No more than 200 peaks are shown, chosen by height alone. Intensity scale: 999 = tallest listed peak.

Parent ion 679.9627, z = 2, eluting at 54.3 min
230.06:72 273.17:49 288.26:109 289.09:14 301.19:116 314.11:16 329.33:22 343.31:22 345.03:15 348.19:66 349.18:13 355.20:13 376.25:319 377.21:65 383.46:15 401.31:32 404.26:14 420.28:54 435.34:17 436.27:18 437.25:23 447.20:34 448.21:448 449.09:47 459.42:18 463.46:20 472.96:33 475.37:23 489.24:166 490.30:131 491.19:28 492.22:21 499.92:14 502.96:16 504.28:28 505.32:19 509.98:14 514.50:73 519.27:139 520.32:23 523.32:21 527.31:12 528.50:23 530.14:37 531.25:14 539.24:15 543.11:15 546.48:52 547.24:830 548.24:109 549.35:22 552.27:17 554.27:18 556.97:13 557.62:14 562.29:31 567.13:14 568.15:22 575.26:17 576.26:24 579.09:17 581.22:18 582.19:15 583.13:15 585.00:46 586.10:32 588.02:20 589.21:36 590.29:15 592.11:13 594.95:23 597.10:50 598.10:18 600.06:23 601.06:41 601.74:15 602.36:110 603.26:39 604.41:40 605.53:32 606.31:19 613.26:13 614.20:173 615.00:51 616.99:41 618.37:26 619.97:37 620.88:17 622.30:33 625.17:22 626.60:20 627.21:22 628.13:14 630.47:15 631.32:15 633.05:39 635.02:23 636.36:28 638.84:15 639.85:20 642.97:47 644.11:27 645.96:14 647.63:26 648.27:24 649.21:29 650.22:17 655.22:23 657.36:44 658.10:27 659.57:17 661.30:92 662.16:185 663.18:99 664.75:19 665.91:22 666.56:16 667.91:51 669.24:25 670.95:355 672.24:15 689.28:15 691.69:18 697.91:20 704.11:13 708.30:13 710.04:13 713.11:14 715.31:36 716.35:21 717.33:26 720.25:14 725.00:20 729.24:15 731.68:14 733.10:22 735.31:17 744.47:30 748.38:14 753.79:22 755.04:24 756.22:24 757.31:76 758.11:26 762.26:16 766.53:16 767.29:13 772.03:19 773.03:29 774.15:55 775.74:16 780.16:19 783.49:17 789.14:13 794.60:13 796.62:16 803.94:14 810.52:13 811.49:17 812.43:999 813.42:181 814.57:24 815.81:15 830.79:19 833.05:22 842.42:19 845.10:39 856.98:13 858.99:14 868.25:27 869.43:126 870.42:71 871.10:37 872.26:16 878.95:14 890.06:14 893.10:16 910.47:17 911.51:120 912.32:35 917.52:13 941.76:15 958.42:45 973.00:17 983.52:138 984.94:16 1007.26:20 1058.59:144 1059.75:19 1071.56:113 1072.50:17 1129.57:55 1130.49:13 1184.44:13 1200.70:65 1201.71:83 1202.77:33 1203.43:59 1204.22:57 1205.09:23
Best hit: (+229.16)-AFVPLLLK(+229.16) (prob. 99%)
Formula: C62[13C]8H117N11[15N]2O13
Precursor mass error: +0.4 ppm
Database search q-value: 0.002
Residues whose order the peaks leave open: P4-L5
Annotated peaks:
812.43: y5
547.24: b3
448.21: b2
670.95: precursor-H2O++
376.25: y1
813.42: y5 isotope
489.24: y2
1058.59: y7
519.27: a3
983.52: b7
911.51: y6
301.19: b1
602.36: y3
548.24: b3 isotope
757.31: b5
377.21: y1 isotope
273.17: a1
449.09: b2 isotope
603.26: y3 isotope
912.32: y6 isotope
758.11: b5 isotope
1059.75: y7 isotope

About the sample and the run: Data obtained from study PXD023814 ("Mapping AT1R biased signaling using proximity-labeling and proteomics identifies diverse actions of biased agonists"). The sample is from Homo sapiens. Sample conditions: material: cells (streptavidin-enriched proximity-labeled proteins); genotype: doxycycline-inducible AT1R-APEX overexpression; extract: biotin-streptavidin enrichment; method: TMT multiplexed labeling, Orbitrap. The proteins had been digested by trypsin. Peptides were fragmented with CID. Expect fragment mass errors of up to 0.5 m/z.